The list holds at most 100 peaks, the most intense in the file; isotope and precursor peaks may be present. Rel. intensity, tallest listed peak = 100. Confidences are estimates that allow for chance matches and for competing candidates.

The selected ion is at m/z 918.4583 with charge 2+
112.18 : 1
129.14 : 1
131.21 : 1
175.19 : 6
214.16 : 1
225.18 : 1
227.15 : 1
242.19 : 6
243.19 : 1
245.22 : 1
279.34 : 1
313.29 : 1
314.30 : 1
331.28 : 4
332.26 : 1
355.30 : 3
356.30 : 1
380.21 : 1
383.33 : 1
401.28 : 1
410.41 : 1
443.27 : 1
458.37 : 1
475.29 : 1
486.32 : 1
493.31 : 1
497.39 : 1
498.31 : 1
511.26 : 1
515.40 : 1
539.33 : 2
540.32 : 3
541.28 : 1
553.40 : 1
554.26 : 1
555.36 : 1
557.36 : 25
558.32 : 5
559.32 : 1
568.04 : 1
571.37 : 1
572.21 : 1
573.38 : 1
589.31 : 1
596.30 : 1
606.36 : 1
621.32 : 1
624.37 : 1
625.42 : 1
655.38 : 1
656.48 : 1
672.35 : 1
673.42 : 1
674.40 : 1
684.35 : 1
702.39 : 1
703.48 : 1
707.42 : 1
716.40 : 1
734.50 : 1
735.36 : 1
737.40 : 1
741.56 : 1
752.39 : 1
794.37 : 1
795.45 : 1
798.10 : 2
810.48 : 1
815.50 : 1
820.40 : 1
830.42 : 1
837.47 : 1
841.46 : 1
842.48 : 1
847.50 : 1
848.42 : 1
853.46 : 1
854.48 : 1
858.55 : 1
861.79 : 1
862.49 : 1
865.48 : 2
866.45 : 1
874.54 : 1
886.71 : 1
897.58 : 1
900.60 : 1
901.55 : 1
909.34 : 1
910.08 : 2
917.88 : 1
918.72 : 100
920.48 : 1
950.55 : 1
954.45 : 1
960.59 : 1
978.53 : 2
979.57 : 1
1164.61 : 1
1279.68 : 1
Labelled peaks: 672.35: y5, 684.35: b6-H2O
Likeliest peptide: LQIMSEYLWDPERR, 0.60; anything else, 0.40
Observed mass: 1834.902 Da

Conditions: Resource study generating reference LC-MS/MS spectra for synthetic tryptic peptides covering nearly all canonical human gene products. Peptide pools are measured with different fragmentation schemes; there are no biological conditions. Sample conditions: run type: standard. Acquired with HCD fragmentation. Sample: chemically synthesised peptides.